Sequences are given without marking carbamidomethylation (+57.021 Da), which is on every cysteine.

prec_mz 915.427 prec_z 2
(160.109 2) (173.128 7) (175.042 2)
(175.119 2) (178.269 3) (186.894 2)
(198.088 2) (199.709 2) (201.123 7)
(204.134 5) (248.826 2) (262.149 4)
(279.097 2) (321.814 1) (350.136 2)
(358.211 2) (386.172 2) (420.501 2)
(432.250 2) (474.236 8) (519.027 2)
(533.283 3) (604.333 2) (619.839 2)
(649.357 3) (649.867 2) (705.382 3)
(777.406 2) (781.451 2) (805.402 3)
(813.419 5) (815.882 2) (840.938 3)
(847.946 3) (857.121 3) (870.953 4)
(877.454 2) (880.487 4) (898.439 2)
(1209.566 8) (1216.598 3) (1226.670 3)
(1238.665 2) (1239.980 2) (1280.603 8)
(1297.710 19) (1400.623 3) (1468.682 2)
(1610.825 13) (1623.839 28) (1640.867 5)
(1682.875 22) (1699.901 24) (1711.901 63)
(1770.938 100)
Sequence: TVYDAADM[Oxidation]ELTATDIGK - good, 90%
Modified residues: oxidation on M8; Theoretical neutral mass: 1828.8401 Da; Share of listed intensity explained: 11%; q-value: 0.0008; Species: Mus musculus; Measured neutral mass: 1828.839 Da
Peak labels: 204.134 = y2, 432.250 = y4, 533.283 = y5, 604.333 = y6, 705.382 = y7, 1209.566 = y11, 1280.603 = y12, 201.123 = b2, 1216.598 = y12-CH4SO, 173.128 = a2

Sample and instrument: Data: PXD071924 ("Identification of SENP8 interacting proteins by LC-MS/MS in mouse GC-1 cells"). The sample was sourced from Mus musculus. Digestion of the proteins employed trypsin. The mass spectrometer used for acquisition was Orbitrap Fusion Lumos. These are deconvoluted peaks, so an ion of higher charge, the precursor included, can appear at its 1+ m/z.